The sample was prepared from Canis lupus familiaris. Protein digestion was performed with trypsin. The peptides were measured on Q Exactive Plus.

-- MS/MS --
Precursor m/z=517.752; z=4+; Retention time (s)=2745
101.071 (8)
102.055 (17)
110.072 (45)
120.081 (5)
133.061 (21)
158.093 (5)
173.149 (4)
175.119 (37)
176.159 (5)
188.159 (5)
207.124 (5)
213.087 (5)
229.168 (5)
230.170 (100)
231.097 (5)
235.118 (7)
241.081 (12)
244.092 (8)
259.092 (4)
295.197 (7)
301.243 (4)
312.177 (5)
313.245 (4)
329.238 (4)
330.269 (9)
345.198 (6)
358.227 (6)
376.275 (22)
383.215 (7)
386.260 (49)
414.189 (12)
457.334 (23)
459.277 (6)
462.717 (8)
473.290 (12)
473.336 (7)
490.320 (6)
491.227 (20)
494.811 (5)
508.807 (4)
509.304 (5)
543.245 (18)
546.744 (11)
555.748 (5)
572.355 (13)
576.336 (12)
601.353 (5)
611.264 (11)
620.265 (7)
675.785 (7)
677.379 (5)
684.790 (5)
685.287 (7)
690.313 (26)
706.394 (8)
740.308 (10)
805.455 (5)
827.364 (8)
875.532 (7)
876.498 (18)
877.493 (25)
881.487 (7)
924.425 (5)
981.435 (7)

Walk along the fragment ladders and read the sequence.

Precursor: m/z 517.752; charge: 4+; neutral mass: 2066.979 Da.

Stepping through the y ions from the C-terminus, beginning from water plus a proton (19.018):
y1 175.119: +156.101 = R
y2 312.177: +137.058 = H
y3 383.215: +71.038 = A
y4 543.245: +160.030 = C(+57.02)
y5 690.313: +147.068 = F
y6 827.364: +137.051 = H
y7 924.425: +97.061 = P
y8 981.435: +57.010 = G
The gap from the last y ion to the whole peptide (MH+) is 1086.55, which corresponds to an unread stretch

b ladder as read from the N-terminus, with a proton (1.007) as the base:
b2 457.334: +456.327 = tentatively K(+229.16) + V, order unknown
b3 572.355: +115.021 = D

Between the cleavages of b 572.355 and y 981.435, by the precursor mass: 515.20 = an unread stretch

From these steps alone: <gap 456.327>D<gap 515.20>GPHFC(+57.02)AHR.

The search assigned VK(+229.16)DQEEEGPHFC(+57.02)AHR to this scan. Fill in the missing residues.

The gap of 456.327 is VK(+229.16), calculated 456.326.
The gap of 515.20 is QEEE, calculated 515.186.
Peptide mass: 2066.980 Da (calculated).

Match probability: 99%
Fragment assignments: 175.12: y1, 312.18: y2, 383.22: y3, 543.25: y4, 690.31: y5, 827.36: y6, 414.19: y6++, 924.43: y7, 462.72: y7++, 981.44: y8, 491.23: y8++, 555.75: y9++, 620.27: y10++, 684.79: y11++, 457.33: b2, 229.17: b2++, 572.36: b3, 158.09: y1-NH3, 546.74: y9-H2O++, 611.26: y10-H2O++, 675.79: y11-H2O++, 740.31: y12-NH3++, 601.35: internal K(+229.16)DQ, 101.07: immonium Q, 102.06: immonium E, 110.07: immonium H, 120.08: immonium F, 230.17: intact tag, 685.29: y11++ M+1